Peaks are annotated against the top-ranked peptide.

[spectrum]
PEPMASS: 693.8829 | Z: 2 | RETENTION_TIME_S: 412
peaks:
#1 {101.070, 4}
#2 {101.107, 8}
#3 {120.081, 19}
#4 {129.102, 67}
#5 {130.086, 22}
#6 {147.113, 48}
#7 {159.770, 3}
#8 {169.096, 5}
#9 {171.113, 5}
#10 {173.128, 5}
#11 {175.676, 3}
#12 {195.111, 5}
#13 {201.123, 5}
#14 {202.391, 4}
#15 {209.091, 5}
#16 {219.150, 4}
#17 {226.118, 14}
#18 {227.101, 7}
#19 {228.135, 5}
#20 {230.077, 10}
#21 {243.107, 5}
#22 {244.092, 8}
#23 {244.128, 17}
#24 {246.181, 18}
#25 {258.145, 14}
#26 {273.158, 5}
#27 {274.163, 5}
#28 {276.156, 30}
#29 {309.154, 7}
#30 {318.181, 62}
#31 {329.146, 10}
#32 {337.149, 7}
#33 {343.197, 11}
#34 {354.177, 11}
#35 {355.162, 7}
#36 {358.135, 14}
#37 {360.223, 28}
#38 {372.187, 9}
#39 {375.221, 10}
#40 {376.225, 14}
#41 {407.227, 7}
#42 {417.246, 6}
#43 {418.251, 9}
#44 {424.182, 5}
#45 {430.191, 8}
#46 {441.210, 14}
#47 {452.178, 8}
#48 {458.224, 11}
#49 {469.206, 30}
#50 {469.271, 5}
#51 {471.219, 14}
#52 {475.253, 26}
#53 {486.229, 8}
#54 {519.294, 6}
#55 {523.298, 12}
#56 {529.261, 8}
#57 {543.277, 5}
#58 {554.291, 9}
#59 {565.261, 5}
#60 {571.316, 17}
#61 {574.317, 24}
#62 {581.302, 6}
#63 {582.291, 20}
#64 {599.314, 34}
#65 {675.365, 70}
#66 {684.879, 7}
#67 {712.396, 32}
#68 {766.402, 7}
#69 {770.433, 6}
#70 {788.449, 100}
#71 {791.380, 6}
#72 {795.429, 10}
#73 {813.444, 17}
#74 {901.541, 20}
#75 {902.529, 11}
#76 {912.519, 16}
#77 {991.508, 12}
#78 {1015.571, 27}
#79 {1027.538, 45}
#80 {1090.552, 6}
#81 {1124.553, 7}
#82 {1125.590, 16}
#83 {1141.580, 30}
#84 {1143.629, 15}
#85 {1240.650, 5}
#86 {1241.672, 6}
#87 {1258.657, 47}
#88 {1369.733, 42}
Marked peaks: y1 at 147.11, y2 at 246.18, y3 at 360.22, y4 at 475.25, y5 at 574.32, y6 at 675.37, y7 at 788.45, y8 at 901.54, y9 at 1015.57, y10 at 1143.63, y11 at 1258.66, b2 at 244.13, b3 at 372.19, b4 at 486.23, b5 at 599.31, b6 at 712.40, b7 at 813.44, b7^2+ at 407.23, b8 at 912.52, b9 at 1027.54, b10 at 1141.58, b11 at 1240.65, y1-18 at 129.10, y1-17 at 130.09, y3-17 at 343.20, y4-17 at 458.22, y7-18 at 770.43, b2-18 at 226.12, b2-17 at 227.10, b3-18 at 354.18, b3-17 at 355.16, b4-17 at 469.21, b5-18 at 581.30, b5-17 at 582.29, b7-18 at 795.43, b10-17 at 1124.55, a1 at 101.11, a5 at 571.32, parent-18^2+ at 684.88, internal TV-28 at 173.13, internal TV at 201.12, internal NI at 228.14, internal DN at 230.08, internal QN at 243.11, internal DQ at 244.09, internal VDN at 329.15, internal DQN at 358.14, internal TVDN at 430.19, internal DQNI at 471.22, Q immonium at 101.07
Leading candidate: KDQNILTVDNVK - 99%
Theoretical neutral mass: 1385.7514 Da
Precursor mass error: -0.1 ppm
Bond coverage: 11 of 11
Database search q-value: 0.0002
Residues whose order the peaks leave open: none

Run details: Protease used: trypsin. MS/MS acquired on Orbitrap Fusion Lumos.